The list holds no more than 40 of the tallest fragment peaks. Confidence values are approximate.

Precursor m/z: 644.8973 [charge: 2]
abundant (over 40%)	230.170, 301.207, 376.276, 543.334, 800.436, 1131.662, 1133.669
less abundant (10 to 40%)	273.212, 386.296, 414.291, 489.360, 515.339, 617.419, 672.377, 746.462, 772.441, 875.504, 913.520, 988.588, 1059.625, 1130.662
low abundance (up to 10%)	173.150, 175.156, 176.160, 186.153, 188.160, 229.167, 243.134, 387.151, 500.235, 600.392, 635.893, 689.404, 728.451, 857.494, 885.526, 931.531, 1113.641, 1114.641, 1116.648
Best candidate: (+229.16)-ALEEQLK(+229.16)
Confidence: medium
Next best: (+229.16)-LAEEQLK(+229.16) - very low
The order of two neighbouring residues is in doubt.
Observed mass: 1287.780 Da
Peak annotations for the first candidate:
230.17: cleaved tag
301.21: b(1)
376.28: y(1)
800.44: b(5)
543.33: b(3)
672.38: b(4)
414.29: b(2)
273.21: a(1)
489.36: y(2)
746.46: y(4)
617.42: y(3)
988.59: y(6)
913.52: b(6)
875.50: y(5)
772.44: a(5)
386.30: a(2)
515.34: a(3)
600.39: y(3)-17
635.89: parent-18^2
885.53: a(6)
728.45: y(4)-18
243.13: LE internal
857.49: y(5)-18
500.24: LEEQ internal
387.15: EEQ internal

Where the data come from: Sample origin: Drosophila melanogaster. Recorded for this sample: run type: fraction series; strain: w1118; material: thorax (skeletal muscle), male; mixed conditions: age 1 week and 8 weeks; fraction: 10. The protein sample was treated with trypsin for digestion. Data were collected with HCD fragmentation on Orbitrap Fusion.